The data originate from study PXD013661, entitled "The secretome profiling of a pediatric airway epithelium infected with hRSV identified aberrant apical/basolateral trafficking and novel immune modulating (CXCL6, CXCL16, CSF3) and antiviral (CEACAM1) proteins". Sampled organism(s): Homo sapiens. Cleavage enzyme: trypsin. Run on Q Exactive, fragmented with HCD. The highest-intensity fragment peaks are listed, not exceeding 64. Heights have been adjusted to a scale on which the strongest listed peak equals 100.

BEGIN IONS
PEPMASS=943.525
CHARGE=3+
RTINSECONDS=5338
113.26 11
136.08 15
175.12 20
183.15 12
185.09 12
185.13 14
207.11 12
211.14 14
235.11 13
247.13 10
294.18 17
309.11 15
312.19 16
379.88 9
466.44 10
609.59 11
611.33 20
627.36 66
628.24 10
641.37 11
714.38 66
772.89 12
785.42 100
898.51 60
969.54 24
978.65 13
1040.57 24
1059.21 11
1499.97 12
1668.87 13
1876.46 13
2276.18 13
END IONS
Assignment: AYPLTLGSNIGTTTTAILAALASPGNALR
Confidence: 0.90
Modifications: none
Matched intensity: 73%
Cleavages seen: 8 of 28
Source protein: Sodium-dependent phosphate transport protein 2B (SLC34A2, O95436)
Organism: Homo sapiens
Neutral mass: 2827.553 Da
Order taken from the database: A1-Y2, P3-L18, P24-L28
Fragment annotation: y1 +R = 175.12, y6 = 627.36, y7 +S = 714.38, y8 +A = 785.42, y9 +L = 898.51, y10 +A = 969.54, y11 +A = 1040.57, b2 +AY = 235.11, b6-H2O = 641.37, a2 = 207.11, int(PL-CO) = 183.15, int(SP) = 185.09, int(AI) = 185.13, int(PL) = 211.14, int(PLT-H2O) = 294.18, int(PLT) = 312.19, Y immonium = 136.08